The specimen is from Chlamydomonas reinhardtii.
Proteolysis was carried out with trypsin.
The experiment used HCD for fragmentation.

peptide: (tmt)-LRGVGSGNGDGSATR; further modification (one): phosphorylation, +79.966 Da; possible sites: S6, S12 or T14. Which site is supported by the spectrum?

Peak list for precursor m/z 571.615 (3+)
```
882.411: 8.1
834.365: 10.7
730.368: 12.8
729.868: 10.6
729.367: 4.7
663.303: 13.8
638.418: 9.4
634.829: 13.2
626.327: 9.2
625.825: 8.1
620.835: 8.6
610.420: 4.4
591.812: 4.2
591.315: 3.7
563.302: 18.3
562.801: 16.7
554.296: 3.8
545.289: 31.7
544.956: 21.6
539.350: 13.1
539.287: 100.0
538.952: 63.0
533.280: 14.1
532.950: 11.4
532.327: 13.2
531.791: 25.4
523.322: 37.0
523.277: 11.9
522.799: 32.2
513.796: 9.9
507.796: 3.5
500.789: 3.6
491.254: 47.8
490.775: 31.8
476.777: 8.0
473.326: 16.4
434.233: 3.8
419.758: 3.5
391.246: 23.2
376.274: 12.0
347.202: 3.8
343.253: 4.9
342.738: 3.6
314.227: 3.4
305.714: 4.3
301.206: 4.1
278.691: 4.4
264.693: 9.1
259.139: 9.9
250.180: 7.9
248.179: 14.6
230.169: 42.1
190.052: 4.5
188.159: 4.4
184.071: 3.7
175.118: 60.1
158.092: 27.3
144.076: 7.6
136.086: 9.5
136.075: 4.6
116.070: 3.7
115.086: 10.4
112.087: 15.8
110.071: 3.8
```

A modification at S6 accounts for y(5) at 491.254, y(7) at 663.303 and y(9) at 834.365, whereas one at S12 does not. It is S6, and not T14, that fits y(5) at 491.254, y(7) at 663.303 and y(9) at 834.365. The modification is on S6: (tmt)-LRGVGS(ph)GNGDGSATR.

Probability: 99%
Peak identities: immonium R-NH3 = 112.09; y(1)-NH3 = 158.09; y(1) = 175.12; cleaved tag = 230.17; b(2)^2+ = 250.18; y(2)-NH3 = 259.14; b(3)^2+ = 278.69; b(1) = 343.25; y(3) = 347.20; b(6)-H3PO4^2+ = 391.25; b(7)-H3PO4^2+ = 419.76; y(4) = 434.23; b(8)-H3PO4^2+ = 476.78; y(5) = 491.25; parent-H3PO4^3+ = 538.95; parent-H3PO4^3+ isotope = 539.29; b(3)-NH3 = 539.35; b(10)-H3PO4^2+ = 562.80; b(10)-H3PO4^2+ isotope = 563.30; b(11)-H3PO4^2+ = 591.32; b(11)-H3PO4^2+ isotope = 591.81; b(12)-H3PO4^2+ = 634.83; b(4)-NH3 = 638.42; y(7) = 663.30; y(9) = 834.37